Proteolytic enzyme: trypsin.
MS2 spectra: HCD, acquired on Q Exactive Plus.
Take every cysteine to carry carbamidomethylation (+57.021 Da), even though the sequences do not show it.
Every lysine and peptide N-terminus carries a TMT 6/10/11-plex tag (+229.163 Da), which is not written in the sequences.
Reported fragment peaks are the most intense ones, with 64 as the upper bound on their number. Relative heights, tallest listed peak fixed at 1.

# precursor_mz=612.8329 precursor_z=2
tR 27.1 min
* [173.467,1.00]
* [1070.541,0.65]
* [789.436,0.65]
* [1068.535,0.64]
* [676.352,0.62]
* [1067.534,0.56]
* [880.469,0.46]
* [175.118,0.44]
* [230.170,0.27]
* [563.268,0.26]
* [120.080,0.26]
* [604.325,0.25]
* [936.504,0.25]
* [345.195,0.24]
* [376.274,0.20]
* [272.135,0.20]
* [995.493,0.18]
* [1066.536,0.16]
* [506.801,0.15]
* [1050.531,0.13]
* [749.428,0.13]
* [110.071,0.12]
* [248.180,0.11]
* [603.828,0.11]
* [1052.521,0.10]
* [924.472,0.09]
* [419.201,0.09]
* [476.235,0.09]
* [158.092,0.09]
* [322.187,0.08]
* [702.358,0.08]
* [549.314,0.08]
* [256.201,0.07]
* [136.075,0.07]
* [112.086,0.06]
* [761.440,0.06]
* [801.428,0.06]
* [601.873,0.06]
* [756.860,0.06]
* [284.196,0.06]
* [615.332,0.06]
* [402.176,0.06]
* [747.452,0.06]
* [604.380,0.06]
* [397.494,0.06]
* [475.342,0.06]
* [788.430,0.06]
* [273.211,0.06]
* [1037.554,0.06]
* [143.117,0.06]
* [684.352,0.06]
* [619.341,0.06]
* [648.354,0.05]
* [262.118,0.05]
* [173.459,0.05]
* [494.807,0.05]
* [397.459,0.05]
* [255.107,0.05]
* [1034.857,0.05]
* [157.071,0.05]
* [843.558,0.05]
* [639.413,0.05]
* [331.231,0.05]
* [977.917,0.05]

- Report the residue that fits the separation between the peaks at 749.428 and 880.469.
  Taking the difference yields 131.041, in agreement with methionine (M), residue mass 131.040.

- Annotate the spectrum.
  Imm-R-NH3 = 112.086, Imm-F = 120.080, y1-NH3 = 158.092, y1 = 175.118, tag ion = 230.170, internal FN = 262.118, y2-NH3 = 272.135, b1 = 345.195, y3-NH3 = 419.201, b2 = 476.235, y4 = 549.314, b3 = 563.268, parent-H2O^2+ = 603.828, parent-NH3^2+ = 604.325, a4 = 648.354, b4 = 676.352, y6 = 749.428, a5 = 761.440, b5 = 789.436, y7 = 880.469, b6 = 936.504

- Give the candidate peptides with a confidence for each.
  DMSILFNR (prob. 99%)
Probably co-isolated: AAAGDSVLSTTEFLAR (3+), giving b5 = 615.332, b6 = 702.358, b7 = 801.428, y8 = 924.472, y9 = 1037.554